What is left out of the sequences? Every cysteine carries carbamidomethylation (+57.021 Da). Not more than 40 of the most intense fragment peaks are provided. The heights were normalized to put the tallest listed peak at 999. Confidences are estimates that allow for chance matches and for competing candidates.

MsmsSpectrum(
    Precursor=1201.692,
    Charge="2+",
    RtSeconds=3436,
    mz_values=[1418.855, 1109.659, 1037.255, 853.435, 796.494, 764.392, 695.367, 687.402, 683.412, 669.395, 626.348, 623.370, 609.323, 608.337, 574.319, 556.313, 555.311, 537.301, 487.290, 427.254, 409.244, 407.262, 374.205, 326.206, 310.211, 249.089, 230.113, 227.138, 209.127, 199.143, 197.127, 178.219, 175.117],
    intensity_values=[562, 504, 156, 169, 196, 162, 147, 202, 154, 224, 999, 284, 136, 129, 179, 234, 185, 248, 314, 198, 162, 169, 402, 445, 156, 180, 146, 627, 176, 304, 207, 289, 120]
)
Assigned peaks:
m/z 623.370: y5
m/z 1109.659: y9
m/z 1418.855: y12
m/z 227.138: b2
m/z 326.206: b3
m/z 427.254: b4
m/z 555.311: b5
m/z 626.348: b6
m/z 209.127: b2-18
m/z 409.244: b4-18
m/z 537.301: b5-18
m/z 608.337: b6-18
m/z 609.323: b6-17
m/z 695.367: b7-18
m/z 853.435: b9-18
m/z 199.143: a2
m/z 197.127: internal PV
m/z 230.113: internal TQ
m/z 310.211: internal IPV
m/z 374.205: internal PLY
m/z 407.262: internal PVIP
m/z 487.290: internal IPLY
m/z 574.319: internal PLYIS
m/z 683.412: internal PVIPLY
m/z 687.402: internal PLYISL
Candidate: [Acetyl]-ALVTQASSAIPVIPLYISLLYK
Chance of being right: 40%
Measured neutral mass: 2401.369 Da

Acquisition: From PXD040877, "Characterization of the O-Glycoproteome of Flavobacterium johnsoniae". The material is from Flavobacterium johnsoniae UW101. Sample details: strain: UW101; material: soluble fraction; extract: SDS-PAGE gel bands, trypsin digest. The enzyme used for digestion was trypsin. Acquisition instrument: Orbitrap Fusion Lumos.